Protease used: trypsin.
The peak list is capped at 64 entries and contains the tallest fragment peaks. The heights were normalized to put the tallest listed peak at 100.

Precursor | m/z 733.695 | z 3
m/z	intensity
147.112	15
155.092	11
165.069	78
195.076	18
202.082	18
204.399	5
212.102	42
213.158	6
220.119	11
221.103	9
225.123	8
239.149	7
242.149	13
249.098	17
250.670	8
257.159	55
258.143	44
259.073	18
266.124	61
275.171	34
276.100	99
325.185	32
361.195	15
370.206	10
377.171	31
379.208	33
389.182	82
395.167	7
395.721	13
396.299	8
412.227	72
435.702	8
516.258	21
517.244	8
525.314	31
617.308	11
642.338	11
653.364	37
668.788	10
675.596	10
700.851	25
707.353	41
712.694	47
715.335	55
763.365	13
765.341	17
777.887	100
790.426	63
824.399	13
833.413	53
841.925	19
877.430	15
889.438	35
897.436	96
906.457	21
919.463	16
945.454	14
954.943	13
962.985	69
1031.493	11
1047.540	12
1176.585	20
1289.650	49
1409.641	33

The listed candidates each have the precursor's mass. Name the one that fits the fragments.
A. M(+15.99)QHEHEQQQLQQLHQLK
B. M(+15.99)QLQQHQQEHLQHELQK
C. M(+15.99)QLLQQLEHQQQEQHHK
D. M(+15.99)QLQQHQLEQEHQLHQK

M(+15.99)QLQQHQLEQEHQLHQK, candidate D.

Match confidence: 0.99
Assignments: {"y1": 147.112, "b2-64": 212.102, "internal QL": 242.149, "y2-18": 257.159, "y2-17": 258.143, "b2-17": 259.073, "internal QH": 266.124, "y2": 275.171, "b2": 276.100, "b3-64": 325.185, "a3": 361.195, "internal QLQ": 370.206, "internal HQL": 379.208, "b3": 389.182, "internal QEH": 395.167, "y6^2": 395.721, "y3": 412.227, "b4": 517.244, "y4": 525.314, "y5": 653.364, "y11-17^2": 700.851, "b6-17": 765.341, "y12^2": 777.887, "y6": 790.426, "y13-17^2": 833.413, "y13^2": 841.925, "y14-17^2": 897.436, "y7": 919.463, "y8": 1047.540, "y9": 1176.585, "y10": 1289.650, "b11": 1409.641}